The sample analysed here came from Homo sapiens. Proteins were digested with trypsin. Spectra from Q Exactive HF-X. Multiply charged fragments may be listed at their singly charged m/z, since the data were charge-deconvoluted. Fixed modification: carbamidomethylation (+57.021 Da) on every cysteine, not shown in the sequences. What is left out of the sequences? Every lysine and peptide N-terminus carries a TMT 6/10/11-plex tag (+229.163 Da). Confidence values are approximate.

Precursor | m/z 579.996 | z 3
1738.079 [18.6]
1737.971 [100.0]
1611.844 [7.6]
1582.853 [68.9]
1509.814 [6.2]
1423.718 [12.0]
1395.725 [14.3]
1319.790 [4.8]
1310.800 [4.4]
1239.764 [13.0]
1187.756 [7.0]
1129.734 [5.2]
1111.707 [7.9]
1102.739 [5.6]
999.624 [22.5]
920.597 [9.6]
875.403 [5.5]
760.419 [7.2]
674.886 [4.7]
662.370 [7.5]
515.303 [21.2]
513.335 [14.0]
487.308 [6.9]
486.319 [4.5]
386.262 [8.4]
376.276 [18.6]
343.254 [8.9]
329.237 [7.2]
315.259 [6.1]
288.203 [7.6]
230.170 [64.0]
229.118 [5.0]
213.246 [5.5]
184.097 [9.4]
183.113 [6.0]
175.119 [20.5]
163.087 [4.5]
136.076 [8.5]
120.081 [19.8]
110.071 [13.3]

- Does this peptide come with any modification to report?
  No, there is none to report.

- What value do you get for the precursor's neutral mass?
  Computed: 1736.966 Da. Method: (m/z − 1.00728) × 3.

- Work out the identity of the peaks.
  175.119 (y1), 875.403 (y8), 1395.725 (y10), 343.254 (b1), 920.597 (b4), 1187.756 (b7), 315.259 (a1), 1737.971 (parent), 136.076 (imm(Y)), 230.170 (tag ion)

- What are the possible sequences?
    IYKGPLGCSER (confident, 99%)